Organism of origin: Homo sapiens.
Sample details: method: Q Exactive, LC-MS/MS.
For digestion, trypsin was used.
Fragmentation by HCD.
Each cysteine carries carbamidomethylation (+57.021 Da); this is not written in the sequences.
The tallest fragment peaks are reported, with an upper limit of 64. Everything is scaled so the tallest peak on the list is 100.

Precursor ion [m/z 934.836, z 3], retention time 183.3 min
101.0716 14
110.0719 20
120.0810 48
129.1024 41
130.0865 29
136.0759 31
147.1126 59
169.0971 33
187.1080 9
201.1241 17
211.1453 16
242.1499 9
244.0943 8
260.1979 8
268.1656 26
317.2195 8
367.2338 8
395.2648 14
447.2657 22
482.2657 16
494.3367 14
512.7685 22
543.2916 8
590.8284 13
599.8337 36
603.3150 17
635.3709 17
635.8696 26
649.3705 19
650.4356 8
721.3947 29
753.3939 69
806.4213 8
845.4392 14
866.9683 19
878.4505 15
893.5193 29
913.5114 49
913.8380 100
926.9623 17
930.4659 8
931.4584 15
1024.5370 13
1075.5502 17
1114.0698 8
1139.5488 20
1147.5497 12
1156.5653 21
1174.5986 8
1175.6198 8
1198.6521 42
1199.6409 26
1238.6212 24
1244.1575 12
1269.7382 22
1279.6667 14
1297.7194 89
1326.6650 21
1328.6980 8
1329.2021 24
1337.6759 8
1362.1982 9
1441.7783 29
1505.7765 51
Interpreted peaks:
Q immonium	101.07
F immonium	120.08
y1-H2O	129.10
y1-NH3	130.09
y1	147.11
b2	169.10
int. LQ	242.15
int. QD	244.09
int. VPA	268.17
y3	317.22
int. VPAV	367.23
b8 2+	447.27
y9 2+	512.77
b11-H2O 2+	590.83
b11 2+	599.83
b12 2+	649.37
b6	650.44
y14-CH4SO 2+	721.39
y14 2+	753.39
y7	806.42
b8	893.52
prec-CH4SO 3+	913.51
prec-CH4SO 3+ M+1	913.84
y9	1024.54
y10-CH4SO	1075.55
y10	1139.55
b11	1198.65
y11	1238.62
a12	1269.74
b12	1297.72
b25 2+	1328.70
b25 2+ M+1	1329.20
y12	1337.68
y14-CH4SO	1441.78
y14	1505.78
Candidate peptides: {"PARVILQDFTGVPAVVDFAAM[Oxidation]RDAVK": "strong, 90%"}
Modified residues: oxidation on M21
Formula: C126H204N34O36S
Monoisotopic mass: 2801.4898 Da
Matched intensity: 70%
Protein: Cytoplasmic aconitate hydratase (ACO1, P21399)
Neutral mass: 2801.486 Da
Residues the ladder does not order: P1-A2, R3-L6, Q7-D8, F9-G11, P13-A14, F18-A19, A20-D23, A24-V25